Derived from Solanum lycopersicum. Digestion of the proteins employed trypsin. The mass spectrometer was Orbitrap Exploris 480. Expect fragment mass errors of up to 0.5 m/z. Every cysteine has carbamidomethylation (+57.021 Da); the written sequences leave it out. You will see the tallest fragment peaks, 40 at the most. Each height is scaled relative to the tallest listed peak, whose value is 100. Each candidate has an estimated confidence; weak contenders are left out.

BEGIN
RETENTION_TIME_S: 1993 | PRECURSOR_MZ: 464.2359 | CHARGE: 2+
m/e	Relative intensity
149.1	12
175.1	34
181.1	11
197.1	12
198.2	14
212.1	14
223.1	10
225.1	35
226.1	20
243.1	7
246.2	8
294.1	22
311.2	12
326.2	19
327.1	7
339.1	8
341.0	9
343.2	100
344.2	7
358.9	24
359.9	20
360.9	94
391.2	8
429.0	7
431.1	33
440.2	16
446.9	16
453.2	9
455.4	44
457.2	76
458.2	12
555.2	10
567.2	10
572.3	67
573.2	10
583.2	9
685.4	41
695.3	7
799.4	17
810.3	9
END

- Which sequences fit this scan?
  QNIDNPAR
ID confidence: 99%

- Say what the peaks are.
  175.1 = y1, 225.1 = b2-H2O, 243.1 = b2, 246.2 = y2, 326.2 = y3-NH3, 339.1 = b3-NH3, 343.2 = y3, 440.2 = y4-NH3, 453.2 = b4-H2O, 455.4 = precursor-H2O^2, 457.2 = y4, 458.2 = y4 iso1, 567.2 = b5-H2O, 572.3 = y5, 573.2 = y5 iso1, 685.4 = y6, 799.4 = y7

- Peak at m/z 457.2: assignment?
  The peak at m/z 457.2 is y4: the last 4 residues (NPAR), charge 1+.

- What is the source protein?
  Cupin type-1 domain-containing protein (LOC101258989, A0A3Q7IWI5), residues 298 to 305.

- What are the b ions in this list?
  b2.

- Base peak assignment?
  For m/z 343.2, the assignment is y3: the last 3 residues (PAR), charge 1+.